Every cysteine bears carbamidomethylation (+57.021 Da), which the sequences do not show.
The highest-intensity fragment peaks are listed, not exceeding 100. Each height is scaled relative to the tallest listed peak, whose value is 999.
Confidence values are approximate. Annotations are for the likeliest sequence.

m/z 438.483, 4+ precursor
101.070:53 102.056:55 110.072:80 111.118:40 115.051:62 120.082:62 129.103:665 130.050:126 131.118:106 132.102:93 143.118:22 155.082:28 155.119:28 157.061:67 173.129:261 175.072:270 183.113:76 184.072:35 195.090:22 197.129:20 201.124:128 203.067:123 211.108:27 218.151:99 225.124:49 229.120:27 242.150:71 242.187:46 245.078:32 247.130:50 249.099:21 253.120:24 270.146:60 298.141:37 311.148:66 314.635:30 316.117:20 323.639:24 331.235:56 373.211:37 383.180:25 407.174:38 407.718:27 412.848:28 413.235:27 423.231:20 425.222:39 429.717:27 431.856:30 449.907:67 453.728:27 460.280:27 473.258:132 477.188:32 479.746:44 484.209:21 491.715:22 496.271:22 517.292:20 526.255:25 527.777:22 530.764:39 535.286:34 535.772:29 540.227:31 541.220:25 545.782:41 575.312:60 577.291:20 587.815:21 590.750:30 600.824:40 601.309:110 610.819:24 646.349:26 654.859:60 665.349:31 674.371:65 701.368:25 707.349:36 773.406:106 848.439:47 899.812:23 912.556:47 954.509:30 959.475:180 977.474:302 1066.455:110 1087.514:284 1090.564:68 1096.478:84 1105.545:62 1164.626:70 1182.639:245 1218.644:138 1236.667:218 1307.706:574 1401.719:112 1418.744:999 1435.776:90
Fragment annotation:
218.151: y2
331.235: y3
460.280: y4
575.312: y5
646.349: y6
1236.667: y11
1307.706: y12
1435.776: y13
203.067: b2
201.124: y2-NH3
1218.644: y11-H2O
1418.744: y13-NH3
298.141: b3-H2O
175.072: a2
316.117: int. ADE
101.070: imm Q
102.056: imm E
110.072: imm H
Candidate sequences:
* DSLQASLRPHADELKA (0.99)
Elemental formula: C74H123N23O26
Monoisotopic mass: 1749.9010 Da
Protein match: Apolipoprotein A-IV (APOA4, P06727)
Precursor neutral mass: 1749.903 Da
Order not shown by the fragments: D1-S2, S6-H10, K15-A16

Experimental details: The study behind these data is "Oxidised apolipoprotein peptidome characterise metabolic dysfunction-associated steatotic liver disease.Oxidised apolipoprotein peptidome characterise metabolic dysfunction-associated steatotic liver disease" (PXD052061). Source species: Homo sapiens. Sample details: material: serum. The analysis was done without digesting the sample with a protease. These spectra were measured on Q Exactive.